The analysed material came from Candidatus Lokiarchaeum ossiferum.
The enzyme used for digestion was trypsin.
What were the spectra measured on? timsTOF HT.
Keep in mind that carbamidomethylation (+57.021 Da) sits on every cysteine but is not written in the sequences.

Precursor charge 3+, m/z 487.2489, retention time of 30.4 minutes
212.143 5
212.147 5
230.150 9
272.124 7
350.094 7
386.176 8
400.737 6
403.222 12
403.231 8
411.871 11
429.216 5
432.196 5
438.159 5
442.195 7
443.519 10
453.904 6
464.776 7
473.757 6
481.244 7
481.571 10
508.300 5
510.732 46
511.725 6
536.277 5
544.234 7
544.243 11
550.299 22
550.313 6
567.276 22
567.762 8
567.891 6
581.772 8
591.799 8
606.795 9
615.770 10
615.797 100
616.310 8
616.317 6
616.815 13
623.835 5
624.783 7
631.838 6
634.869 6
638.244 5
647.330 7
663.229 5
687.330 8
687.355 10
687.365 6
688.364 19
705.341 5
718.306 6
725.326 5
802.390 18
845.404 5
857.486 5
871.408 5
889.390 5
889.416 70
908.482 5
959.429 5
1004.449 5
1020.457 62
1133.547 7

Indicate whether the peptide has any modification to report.
No, nothing to report.

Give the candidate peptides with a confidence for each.
TKPIMSDHFIDR
Posterior probability: 99%

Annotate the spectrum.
{"b_2-H2O": 212.143, "b_2": 230.150, "y_3": 403.231, "internal-PIMS": 429.216, "prec-H2O+++": 481.244, "prec-NH3+++": 481.571, "y_8++": 510.732, "internal-PIMSD": 544.243, "y_4": 550.299, "y_9++": 567.276, "y_10-H2O++": 606.795, "y_10++": 615.797, "y_5": 687.355, "y_6": 802.390, "y_7-H2O": 871.408, "y_7": 889.416, "y_8": 1020.457, "y_9": 1133.547}

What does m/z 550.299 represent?
The annotation at m/z 550.299 is y_4, which stands for the last 4 residues (FIDR), charge 1+.

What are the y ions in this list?
y3, y4, y5, y6, y7, y8, y9 and y10.

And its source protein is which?
LL-diaminopimelate aminotransferase (NEF87_000606, A0ABY6HLD2), residues 13 to 24.